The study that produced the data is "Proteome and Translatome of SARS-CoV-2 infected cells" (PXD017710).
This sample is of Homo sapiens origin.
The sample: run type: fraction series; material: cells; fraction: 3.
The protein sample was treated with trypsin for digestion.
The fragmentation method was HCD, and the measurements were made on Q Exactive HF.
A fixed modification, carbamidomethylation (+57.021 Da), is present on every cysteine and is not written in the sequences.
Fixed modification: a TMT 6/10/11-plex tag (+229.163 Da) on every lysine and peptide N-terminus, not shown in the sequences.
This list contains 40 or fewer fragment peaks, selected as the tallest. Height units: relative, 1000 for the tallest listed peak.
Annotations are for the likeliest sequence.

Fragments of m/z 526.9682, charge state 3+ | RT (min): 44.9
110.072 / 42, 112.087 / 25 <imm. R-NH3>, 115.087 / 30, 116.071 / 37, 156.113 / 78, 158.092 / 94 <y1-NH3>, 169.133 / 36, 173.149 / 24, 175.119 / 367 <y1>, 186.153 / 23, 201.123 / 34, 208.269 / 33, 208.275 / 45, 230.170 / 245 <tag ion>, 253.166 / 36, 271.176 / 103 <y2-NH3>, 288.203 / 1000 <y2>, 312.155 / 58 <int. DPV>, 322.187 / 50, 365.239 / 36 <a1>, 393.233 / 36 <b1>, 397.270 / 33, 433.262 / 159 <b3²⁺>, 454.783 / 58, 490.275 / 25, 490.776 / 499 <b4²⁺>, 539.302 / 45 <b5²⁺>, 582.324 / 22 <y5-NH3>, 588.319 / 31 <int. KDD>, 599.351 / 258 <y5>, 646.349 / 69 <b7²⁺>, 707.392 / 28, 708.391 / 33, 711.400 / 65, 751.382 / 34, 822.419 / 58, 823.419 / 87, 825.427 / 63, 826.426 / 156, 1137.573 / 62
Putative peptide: YKDDPVDLR (secure)
Elemental formula: C65[13C]8H117N15[15N]2O21
Calculated monoisotopic mass: 1577.8819 Da
Precursor mass error: +0.5 ppm
Matched intensity: 72%
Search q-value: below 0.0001
Protein: Thyroid hormone receptor-associated protein 3 (THRAP3, Q9Y2W1)
Protein positions: 710-718
Organism: Homo sapiens